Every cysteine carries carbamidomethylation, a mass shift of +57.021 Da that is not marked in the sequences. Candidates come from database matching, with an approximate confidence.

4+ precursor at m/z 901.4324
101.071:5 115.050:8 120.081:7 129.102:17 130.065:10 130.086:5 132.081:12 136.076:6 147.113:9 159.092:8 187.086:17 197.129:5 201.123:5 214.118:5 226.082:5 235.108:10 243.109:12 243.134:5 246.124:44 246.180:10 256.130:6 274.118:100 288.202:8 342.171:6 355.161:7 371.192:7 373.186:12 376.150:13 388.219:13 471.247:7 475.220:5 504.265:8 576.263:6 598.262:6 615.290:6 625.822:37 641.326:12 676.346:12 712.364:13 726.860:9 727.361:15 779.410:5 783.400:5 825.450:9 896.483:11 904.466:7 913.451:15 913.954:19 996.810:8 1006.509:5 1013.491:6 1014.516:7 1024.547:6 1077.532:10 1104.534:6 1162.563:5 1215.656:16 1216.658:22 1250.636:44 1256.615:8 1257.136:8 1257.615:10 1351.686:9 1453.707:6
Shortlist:
1. SWVNQMESQTGEASKLPYDVTPEQALAHEEVK with an M+1 precursor (90%)
PTMs: none
Chemical formula: C156H241N41O55S
Calculated mass: 3600.7042 Da
Matched intensity: 63%
Taxon: Homo sapiens
Matched peaks: 101.07 (Imm-Q) | 129.10 (y(1)-H2O) | 130.09 (y(1)-NH3) | 136.08 (Imm-Y) | 147.11 (y(1)) | 159.09 (Imm-W) | 201.12 (VT internal) | 214.12 (VN internal) | 243.11 (NQ internal) | 246.12 (a(2)) | 246.18 (y(2)) | 274.12 (b(2)) | 355.16 (PEQ internal) | 373.19 (b(3)) | 376.15 (PYD internal) | 475.22 (PYDV internal) | 504.27 (y(4)) | 576.26 (PYDVT internal) | 598.26 (b(5)-NH3) | 615.29 (b(5)) | 625.82 (y(11)++) | 641.33 (y(5)) | 676.35 (y(12)++) | 712.36 (y(6)) | 783.40 (y(14)++) | 825.45 (y(7)) | 896.48 (y(8)) | 913.45 (y(16)++) | 913.95 (y(16)++ isotope) | 1024.55 (y(9)) | 1250.64 (y(11)) | 1351.69 (y(12))

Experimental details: Organism(s): Homo sapiens. Experimental condition: material: cell line; strain: PEO1. Digestion: trypsin. Fragmented using HCD.